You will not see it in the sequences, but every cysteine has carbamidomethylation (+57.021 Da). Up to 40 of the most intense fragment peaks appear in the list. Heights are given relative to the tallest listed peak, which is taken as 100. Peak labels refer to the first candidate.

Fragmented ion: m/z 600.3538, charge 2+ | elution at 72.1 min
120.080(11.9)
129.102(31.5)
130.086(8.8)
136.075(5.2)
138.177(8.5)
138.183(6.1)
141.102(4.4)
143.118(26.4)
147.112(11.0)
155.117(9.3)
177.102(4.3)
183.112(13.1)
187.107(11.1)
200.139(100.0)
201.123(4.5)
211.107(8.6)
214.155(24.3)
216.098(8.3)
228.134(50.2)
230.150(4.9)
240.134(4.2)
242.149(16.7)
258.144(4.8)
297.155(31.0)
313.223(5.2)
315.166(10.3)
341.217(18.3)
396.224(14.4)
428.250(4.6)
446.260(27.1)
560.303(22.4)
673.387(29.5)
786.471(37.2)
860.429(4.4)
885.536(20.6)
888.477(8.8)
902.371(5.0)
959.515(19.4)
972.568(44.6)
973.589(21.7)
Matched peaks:
y1-H2O: 129.102
y1-NH3: 130.086
y1: 147.112
int. LS-H2O: 183.112
int. SV: 187.107
a2: 200.139
int. LS: 201.123
b2-NH3: 211.107
b2: 228.134
y2-H2O: 230.150
b3-H2O: 297.155
b3: 315.166
int. IIN: 341.217
b4-H2O: 396.224
y4-H2O: 428.250
y4: 446.260
y5: 560.303
y6: 673.387
y7: 786.471
y8: 885.536
y9: 972.568
Peptide matches:
* NLSVIINPTTK (prob. 0.99)
Mass error: +0.8 ppm; Explained intensity: 72%; Backbone bonds with an ion: 7 of 10; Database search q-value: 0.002; Neutral mass: 1198.693 Da; Cleavage: one end was not made by the enzyme

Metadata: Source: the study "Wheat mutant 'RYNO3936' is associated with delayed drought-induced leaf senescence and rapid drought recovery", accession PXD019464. Derived from Triticum aestivum. Sample conditions: material: leaf. Enzymatic digestion was performed using trypsin. The data come from Orbitrap Fusion.